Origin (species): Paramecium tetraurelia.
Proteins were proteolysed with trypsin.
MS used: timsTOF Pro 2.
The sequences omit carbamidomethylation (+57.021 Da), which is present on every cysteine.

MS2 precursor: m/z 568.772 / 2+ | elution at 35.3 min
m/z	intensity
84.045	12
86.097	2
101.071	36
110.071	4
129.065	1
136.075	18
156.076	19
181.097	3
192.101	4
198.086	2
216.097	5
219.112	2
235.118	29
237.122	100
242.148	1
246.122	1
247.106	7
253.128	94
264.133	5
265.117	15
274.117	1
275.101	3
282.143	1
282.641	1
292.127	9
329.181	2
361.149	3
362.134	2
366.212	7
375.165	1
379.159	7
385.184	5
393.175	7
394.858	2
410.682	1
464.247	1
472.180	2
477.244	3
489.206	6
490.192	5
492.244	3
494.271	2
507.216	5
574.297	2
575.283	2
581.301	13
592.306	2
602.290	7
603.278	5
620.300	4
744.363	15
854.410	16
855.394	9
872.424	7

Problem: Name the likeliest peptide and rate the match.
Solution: TYQYSQIPH [very strong, 99%]

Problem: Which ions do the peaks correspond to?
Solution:
237.122: a2
253.128: y2
101.071: imm(Q)
235.118: y2-H2O
156.076: y1
136.075: imm(Y)
854.410: y7-H2O
744.363: y6
265.117: b2
581.301: y5
84.045: imm(Q-NH3)
855.394: y7-NH3
292.127: YQ internal
393.175: b3
379.159: QYS internal
247.106: b2-H2O
366.212: y3
872.424: y7
507.216: QYSQ internal
216.097: SQ internal
264.133: YQ-CO internal
110.071: imm(H)
361.149: QYS-H2O internal
492.244: YSQI internal
477.244: y4-NH3
86.097: imm(L/I)
329.181: SQI internal
198.086: SQ-H2O internal
494.271: y4
375.165: b3-H2O
282.641: y5-NH3^2+
242.148: QI internal

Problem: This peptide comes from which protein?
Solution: PiggyBac transposable element-derived protein domain-containing protein (GSPATT00012475001, A0D1N4), residues 790 to 798; it is shared, with other genes numbering 1.